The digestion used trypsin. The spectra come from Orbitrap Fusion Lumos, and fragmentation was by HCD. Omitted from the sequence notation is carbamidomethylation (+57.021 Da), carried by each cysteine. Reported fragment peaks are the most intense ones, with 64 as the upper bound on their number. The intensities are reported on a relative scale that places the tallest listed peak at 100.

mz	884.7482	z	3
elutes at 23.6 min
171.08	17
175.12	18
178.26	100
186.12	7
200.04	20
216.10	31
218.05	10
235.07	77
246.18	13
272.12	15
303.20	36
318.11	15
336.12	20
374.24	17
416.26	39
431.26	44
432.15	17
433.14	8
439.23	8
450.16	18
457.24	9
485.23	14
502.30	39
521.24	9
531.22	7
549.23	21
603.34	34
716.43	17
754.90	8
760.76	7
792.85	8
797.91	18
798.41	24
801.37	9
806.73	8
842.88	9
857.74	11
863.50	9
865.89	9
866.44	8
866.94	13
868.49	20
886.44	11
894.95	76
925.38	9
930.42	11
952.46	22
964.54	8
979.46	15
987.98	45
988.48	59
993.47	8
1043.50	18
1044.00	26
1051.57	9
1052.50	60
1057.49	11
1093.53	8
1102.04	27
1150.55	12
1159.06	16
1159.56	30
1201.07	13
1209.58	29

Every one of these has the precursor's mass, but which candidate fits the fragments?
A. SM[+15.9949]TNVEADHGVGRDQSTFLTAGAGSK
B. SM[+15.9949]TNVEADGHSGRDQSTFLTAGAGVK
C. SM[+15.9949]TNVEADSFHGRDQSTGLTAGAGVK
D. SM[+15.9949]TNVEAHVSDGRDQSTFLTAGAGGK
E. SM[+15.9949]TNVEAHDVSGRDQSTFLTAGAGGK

B
Matched b and y fragment ions: 12 for A, 23 for B, 18 for C, 11 for D and 11 for E.

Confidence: 0.99
Interpreted peaks:
246.18 y2+
303.20 y3+
374.24 y4+
431.26 y5+
502.30 y6+
603.34 y7+
716.43 y8+
863.50 y9+
964.54 y10+
1051.57 y11+
797.91 y16++
866.44 y17++
894.95 y18++
952.46 y19++
987.98 y20++
1052.50 y21++
1102.04 y22++
1159.06 y23++
1209.58 y24++
806.73 y24+++
235.07 b2+
336.12 b3+
450.16 b4+
549.23 b5+
886.44 y18-NH3++
979.46 y20-NH3++
1043.50 y21-H2O++
1044.00 y21-NH3++
1093.53 y22-NH3++
1150.55 y23-NH3++
1201.07 y24-NH3++
171.08 b2-CH4SO+
272.12 b3-CH4SO+
318.11 b3-H2O+
432.15 b4-H2O+
433.14 b4-NH3+
485.23 b5-CH4SO+
531.22 b5-H2O+
521.24 a5+
216.10 TN internal
798.41 y16++ M+1
866.94 y17++ M+1
988.48 y20++ M+1
1159.56 y23++ M+1